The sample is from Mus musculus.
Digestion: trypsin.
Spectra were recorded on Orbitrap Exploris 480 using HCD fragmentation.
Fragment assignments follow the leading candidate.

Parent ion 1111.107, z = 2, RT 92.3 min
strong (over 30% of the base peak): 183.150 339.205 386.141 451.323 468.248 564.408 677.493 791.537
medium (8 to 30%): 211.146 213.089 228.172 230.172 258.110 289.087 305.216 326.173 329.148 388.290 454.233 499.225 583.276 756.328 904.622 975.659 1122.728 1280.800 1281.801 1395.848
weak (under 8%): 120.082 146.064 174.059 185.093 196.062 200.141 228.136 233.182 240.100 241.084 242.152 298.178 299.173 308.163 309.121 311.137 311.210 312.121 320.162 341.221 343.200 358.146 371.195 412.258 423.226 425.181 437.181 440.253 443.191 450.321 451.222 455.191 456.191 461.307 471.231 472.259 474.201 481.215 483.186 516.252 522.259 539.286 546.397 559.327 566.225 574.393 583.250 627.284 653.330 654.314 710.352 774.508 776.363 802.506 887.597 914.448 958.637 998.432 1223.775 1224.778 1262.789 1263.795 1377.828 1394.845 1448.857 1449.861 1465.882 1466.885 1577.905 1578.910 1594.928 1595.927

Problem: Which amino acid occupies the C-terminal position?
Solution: Lysine, K.

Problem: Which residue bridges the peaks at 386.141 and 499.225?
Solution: The interval measures 113.084 and matches leucine or isoleucine (L/I), residue mass 113.084.

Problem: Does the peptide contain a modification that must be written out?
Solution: Yes, it bears acetylation on the N-terminus and a TMTpro tag on K17.

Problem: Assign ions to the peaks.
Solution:
ion	m/z
y_1 +K[TMTpro]	451.323
y_2 +L	564.408
y_3 +L	677.493
y_4 +N	791.537
y_5 +L	904.622
y_6 +A	975.659
y_7 +F	1122.728
y_8 +T	1223.775
y_9 +G	1280.800
y_10 +N	1394.845
y_11 +A	1465.882
y_12 +E	1594.928
b_1 +[Acetyl]-M	174.059
b_2 +D	289.087
b_3 +P	386.141
b_4 +L	499.225
b_5 +Q	627.284
b_6 +E	756.328
b_9 +ANG	998.432
y_2-H2O	546.397
y_4-NH3	774.508
y_5-NH3	887.597
y_6-NH3	958.637
y_9-H2O	1262.789
y_11-NH3	1448.857
y_12-NH3	1577.905
b_4-H2O	481.215
a_1	146.064
a_3	358.146
a_4	471.231
internal PL-CO	183.150
internal DP-CO	185.093
internal LN-CO	200.141
internal PL	211.146
internal DP	213.089
internal LN	228.136
internal QE-H2O	240.100
internal LQ	242.152
internal QE	258.110
internal ALN	299.173
internal QEA-H2O	311.137
internal TFA	320.162
internal DPL	326.173
internal QEA	329.148
internal PLQ	339.205
internal LNL	341.221
internal LQE	371.195
internal ALNL	412.258
internal QEAN	443.191
internal DPLQ	454.233
internal PLQE	468.248
internal PLQEA	539.286
internal PLQEAN	653.330
immonium F	120.082
whole tag	305.216
y_8 iso1	1224.778
y_9 iso1	1281.801
y_10 iso1	1395.848
y_11-NH3 iso1	1449.861
y_11 iso1	1466.885
y_12-NH3 iso1	1578.910

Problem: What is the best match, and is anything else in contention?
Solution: [Acetyl]-MDPLQEANGTFALNLLK[TMTpro]
Estimated confidence: secure

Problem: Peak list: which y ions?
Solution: y1, y2, y3, y4, y5, y6, y7, y8, y9, y10, y11 and y12.

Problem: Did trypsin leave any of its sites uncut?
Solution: Zero missed sites.

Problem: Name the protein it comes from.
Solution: Serpin B6 (Serpinb6, Q60854), residues 1 to 17 (not unique: other genes encoding it, 1).

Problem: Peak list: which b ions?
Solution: b1, b2, b3, b4, b5, b6 and b9.